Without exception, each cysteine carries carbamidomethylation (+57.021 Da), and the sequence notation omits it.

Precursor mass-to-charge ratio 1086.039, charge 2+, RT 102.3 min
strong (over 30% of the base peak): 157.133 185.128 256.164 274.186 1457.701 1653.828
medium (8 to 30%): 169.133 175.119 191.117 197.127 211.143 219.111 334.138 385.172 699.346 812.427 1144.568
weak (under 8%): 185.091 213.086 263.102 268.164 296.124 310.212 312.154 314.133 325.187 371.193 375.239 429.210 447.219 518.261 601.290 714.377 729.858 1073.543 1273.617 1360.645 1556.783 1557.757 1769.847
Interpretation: ALAFDPVPSEANFLYFDVR
Reliability: almost certain, 99%
Modified residues: none
Formula: C103H147N23O29
Monoisotopic mass: 2170.0735 Da
Bonds covered: 13 of 18
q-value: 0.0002
Source protein: Histidinol-phosphate aminotransferase (hisC, A0A0K2G736)
Taxon: Nitrospira moscoviensis
Precursor neutral mass: 2170.063 Da
Order taken from the database: A1-L2, F4-D5, N12-F13, Y15-D17
Fragment assignments:
* 175.119 = y_1+
* 274.186 = y_2+
* 699.346 = y_5+
* 812.427 = y_6+
* 1073.543 = y_8+
* 1144.568 = y_9+
* 1273.617 = y_10+
* 1360.645 = y_11+
* 1457.701 = y_12+
* 1556.783 = y_13+
* 1653.828 = y_14+
* 185.128 = b_2+
* 256.164 = b_3+
* 518.261 = b_5+
* 714.377 = b_7+
* 157.133 = a_2+
* 169.133 = int(PV-CO)
* 185.091 = int(PS)
* 191.117 = int(AF-CO)
* 197.127 = int(PV)
* 213.086 = int(DP)
* 219.111 = int(AF)
* 263.102 = int(FD)
* 296.124 = int(PSE-H2O)
* 312.154 = int(DPV)
* 314.133 = int(PSE)
* 334.138 = int(AFD)
* 385.172 = int(PSEA)
* 447.219 = int(LAFD)

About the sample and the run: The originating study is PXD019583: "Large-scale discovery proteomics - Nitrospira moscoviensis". The material is from Nitrospira moscoviensis. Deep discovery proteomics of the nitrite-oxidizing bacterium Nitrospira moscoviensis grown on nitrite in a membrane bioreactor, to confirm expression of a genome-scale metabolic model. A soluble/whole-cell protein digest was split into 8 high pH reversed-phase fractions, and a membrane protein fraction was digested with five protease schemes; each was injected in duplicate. Sample details: run type: fraction series; strain: M-1; genome: NZ_CP011801.1; material: cells; medium: NOB mineral salts medium with nitrite; setting: membrane bioreactor, steady state; extract: soluble protein fraction, high pH reversed-phase fractionated; fraction: high pH fraction 7. Protein cleavage by trypsin. The measurements were made on Q Exactive.